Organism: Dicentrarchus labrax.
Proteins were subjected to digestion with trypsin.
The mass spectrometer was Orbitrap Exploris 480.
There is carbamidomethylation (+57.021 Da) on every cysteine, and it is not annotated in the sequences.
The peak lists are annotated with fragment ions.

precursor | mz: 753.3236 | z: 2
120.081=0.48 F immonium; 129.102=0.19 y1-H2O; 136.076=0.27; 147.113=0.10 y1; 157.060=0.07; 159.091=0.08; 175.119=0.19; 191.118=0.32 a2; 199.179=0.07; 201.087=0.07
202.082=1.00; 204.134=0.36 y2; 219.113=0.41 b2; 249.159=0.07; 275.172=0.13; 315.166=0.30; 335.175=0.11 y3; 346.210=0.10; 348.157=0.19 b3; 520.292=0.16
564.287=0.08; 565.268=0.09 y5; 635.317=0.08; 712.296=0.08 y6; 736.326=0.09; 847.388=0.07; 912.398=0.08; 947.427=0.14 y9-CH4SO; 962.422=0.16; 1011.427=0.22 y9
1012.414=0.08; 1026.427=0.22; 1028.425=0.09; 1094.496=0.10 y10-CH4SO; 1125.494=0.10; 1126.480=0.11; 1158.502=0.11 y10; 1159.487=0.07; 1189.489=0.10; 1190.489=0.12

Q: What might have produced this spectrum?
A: FAEFGNQM(ox)TEMGK, 99%

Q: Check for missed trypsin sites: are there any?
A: No site was missed.